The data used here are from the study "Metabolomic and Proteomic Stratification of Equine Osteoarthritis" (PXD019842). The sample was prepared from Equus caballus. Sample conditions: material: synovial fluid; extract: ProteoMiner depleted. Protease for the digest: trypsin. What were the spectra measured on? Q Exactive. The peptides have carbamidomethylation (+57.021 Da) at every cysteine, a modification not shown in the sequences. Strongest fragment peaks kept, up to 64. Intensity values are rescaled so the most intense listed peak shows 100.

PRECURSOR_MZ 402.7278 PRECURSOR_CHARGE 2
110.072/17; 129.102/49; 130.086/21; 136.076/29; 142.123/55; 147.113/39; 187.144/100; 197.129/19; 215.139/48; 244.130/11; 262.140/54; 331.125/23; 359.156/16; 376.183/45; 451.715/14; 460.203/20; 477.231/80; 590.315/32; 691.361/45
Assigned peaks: 129.102 y(1)-H2O, 130.086 y(1)-NH3, 147.113 y(1), 187.144 a(2), 197.129 b(2)-H2O, 215.139 b(2), 244.130 y(2)-H2O, 262.140 y(2), 331.125 int TND, 359.156 y(3)-NH3, 376.183 y(3), 460.203 y(4)-NH3, 477.231 y(4), 590.315 y(5), 691.361 y(6)
Shortlist:
  ITITNDK - 0.99
Modifications: none | Molecular formula: C34H61N9O13 | Calculated monoisotopic mass: 803.4389 Da | Share of listed intensity explained: 84% | Precursor neutral mass: 803.441 Da